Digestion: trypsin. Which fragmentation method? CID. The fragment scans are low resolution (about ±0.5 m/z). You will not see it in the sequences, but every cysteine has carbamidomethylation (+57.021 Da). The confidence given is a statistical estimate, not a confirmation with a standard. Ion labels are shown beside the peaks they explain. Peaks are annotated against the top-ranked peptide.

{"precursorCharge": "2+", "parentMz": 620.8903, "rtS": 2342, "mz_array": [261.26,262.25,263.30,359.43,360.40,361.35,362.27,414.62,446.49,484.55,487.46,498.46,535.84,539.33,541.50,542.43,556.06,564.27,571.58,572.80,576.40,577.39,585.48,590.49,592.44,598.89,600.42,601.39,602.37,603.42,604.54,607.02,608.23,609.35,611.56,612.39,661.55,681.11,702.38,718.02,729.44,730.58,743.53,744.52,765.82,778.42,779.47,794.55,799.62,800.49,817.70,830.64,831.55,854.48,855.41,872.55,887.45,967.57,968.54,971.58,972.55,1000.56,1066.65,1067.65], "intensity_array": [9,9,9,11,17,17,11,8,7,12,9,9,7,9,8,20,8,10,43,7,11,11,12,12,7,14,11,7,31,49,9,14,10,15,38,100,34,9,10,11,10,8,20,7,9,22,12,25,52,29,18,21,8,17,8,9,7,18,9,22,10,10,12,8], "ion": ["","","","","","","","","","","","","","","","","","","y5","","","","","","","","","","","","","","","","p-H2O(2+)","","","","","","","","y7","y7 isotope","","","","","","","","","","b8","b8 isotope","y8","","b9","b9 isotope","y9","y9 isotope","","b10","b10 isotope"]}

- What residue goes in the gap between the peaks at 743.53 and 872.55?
  Here the gap is 129.02, a match for glutamate (E) with its residue mass of 129.04.

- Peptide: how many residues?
  Residue count: 11.

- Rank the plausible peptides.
  LRVEATALLVR (0.99)